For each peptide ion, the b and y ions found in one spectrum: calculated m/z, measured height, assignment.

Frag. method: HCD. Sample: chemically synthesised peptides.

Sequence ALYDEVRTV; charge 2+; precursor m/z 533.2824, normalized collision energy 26
185.128	29	b2
219.134	3	y2
348.192	4	b3
375.235	9	y3
441.222	27	y7^2
463.219	2	b4
474.303	15	y4
497.764	4	y8^2
592.261	2	b5
603.346	21	y5
718.373	52	y6
847.431	3	b7
881.436	100	y7
994.520	2	y8

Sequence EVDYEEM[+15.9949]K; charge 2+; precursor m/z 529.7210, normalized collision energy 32
147.113	17	y1
229.118	15	b2
294.148	43	y2
344.145	2	b3
358.152	13	y5^2
415.665	5	y6^2
423.191	28	y3
552.233	85	y4
715.297	52	y5
830.324	100	y6
929.392	3	y7

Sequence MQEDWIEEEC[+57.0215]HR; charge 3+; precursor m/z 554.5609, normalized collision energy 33
175.119	20	y1
236.608	3	y3^2
260.106	24	b2
301.129	2	y4^2
312.178	11	y2
365.650	4	y5^2
389.149	5	b3
430.172	7	y6^2
472.209	27	y3
486.714	12	y7^2
504.176	7	b4
579.753	13	y8^2
601.251	30	y4
637.267	9	y9^2
690.255	10	b5
701.788	13	y10^2
730.294	51	y5
765.818	4	y11^2
803.339	1	b6
859.336	100	y6
972.420	30	y7
1158.500	5	y8
1273.527	5	y9
1402.569	1	y10